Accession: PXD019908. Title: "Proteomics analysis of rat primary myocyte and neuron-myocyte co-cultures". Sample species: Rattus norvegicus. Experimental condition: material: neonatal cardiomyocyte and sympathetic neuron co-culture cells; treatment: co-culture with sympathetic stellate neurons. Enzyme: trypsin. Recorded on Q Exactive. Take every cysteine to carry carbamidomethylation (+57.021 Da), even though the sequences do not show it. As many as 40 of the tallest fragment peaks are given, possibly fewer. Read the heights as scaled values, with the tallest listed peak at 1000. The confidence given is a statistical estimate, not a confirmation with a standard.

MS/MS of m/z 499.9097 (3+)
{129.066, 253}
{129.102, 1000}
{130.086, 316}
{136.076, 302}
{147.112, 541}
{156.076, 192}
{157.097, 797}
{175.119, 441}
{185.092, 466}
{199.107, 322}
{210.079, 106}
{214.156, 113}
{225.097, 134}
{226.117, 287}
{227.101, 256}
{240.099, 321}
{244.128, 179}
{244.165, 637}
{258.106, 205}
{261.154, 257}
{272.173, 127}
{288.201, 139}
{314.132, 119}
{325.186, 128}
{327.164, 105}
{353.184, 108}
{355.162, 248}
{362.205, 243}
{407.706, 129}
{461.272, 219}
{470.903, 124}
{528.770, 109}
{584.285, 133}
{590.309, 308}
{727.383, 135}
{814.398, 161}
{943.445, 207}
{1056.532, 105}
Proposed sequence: SPEQIESHEVTNK, 99%
PTMs: none
Formula: C62H100N18O25
Calculated mass: 1496.7107 Da
Mass error: -2.3 ppm
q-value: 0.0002
Interpreted peaks: 129.102 y1-H2O+ | 130.086 y1-NH3+ | 147.112 y1+ | 157.097 a2+ | 185.092 b2+ | 199.107 internal PE-CO | 225.097 internal SH | 227.101 internal PE | 240.099 internal EQ-H2O | 244.128 y2-NH3+ | 258.106 internal EQ | 261.154 y2+ | 314.132 b3+ | 355.162 internal PEQ | 362.205 y3+ | 407.706 y7++ | 461.272 y4+ | 528.770 y9++ | 584.285 y10-NH3++ | 590.309 y5+ | 727.383 y6+ | 814.398 y7+ | 943.445 y8+ | 1056.532 y9+